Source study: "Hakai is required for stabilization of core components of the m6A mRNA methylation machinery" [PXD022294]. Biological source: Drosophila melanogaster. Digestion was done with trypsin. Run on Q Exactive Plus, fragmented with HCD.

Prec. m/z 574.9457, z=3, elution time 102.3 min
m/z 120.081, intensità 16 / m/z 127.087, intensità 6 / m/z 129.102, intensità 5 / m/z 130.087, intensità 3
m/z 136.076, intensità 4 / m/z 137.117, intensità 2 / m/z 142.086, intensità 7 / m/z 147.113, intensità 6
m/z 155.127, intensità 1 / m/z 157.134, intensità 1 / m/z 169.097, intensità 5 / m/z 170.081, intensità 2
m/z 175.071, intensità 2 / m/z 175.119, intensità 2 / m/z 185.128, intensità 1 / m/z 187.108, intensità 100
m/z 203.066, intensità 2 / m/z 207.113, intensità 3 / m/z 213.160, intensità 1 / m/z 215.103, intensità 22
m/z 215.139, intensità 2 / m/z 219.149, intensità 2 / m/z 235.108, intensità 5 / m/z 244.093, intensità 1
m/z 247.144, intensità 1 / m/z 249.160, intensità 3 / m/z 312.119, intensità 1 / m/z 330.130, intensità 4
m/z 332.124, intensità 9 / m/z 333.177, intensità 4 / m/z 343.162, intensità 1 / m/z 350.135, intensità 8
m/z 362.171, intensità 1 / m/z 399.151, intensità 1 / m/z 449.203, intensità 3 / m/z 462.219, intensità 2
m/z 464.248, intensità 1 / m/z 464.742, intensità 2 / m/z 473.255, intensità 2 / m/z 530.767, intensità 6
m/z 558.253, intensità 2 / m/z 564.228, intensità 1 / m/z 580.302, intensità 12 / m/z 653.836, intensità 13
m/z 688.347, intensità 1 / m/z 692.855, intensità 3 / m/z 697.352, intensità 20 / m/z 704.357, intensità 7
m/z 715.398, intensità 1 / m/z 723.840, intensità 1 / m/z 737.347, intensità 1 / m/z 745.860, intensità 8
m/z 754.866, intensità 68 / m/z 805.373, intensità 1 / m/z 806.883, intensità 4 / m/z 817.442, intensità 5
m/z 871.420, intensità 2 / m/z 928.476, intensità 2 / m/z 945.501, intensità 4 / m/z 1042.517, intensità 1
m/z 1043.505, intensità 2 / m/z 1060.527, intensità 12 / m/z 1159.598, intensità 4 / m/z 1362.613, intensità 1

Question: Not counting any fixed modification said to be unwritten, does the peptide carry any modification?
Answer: No.

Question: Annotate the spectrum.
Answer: [(187.108, "a(2)"), (754.866, "y(13)++"), (215.103, "b(2)"), (697.352, "y(12)++"), (120.081, "imm(F)"), (653.836, "y(11)++"), (1060.527, "y(9)"), (580.302, "y(10)++"), (332.124, "internal DSF-H2O"), (745.860, "y(13)-H2O++"), (350.135, "internal DSF"), (704.357, "y(6)"), (530.767, "y(9)++"), (147.113, "y(1)"), (129.102, "y(1)-H2O"), (817.442, "y(7)"), (235.108, "internal SF"), (1159.598, "y(10)"), (333.177, "y(3)"), (945.501, "y(8)"), (330.130, "b(3)"), (449.203, "internal VDSF"), (130.087, "y(1)-NH3"), (207.113, "internal SF-CO"), (203.066, "internal DS"), (1043.505, "y(9)-NH3"), (928.476, "y(8)-NH3"), (219.149, "internal FV-CO"), (558.253, "y(5)-H2O"), (462.219, "y(4)"), (464.742, "y(8)-NH3++"), (175.071, "internal DS-CO"), (473.255, "y(8)++"), (688.347, "y(12)-H2O++"), (564.228, "b(5)"), (244.093, "internal DQ"), (343.162, "internal VDQ"), (1042.517, "y(9)-H2O"), (464.248, "y(8)-H2O++"), (247.144, "internal FV"), (399.151, "b(4)-H2O"), (312.119, "b(3)-H2O"), (362.171, "internal FVD")]

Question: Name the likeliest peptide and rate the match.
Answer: DVDSFVDQLKNEGEK (99%)

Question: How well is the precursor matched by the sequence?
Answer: m/z calculated: 574.9442. Resulting error: +2.6 ppm.

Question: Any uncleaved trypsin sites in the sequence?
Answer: missed=1; after K10.

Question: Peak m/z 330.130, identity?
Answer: The peak at m/z 330.130 is b(3): the first 3 residues (DVD), charge 1+.

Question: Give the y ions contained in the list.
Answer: y1, y3, y4, y6, y7, y8, y9, y10, y11, y12 and y13.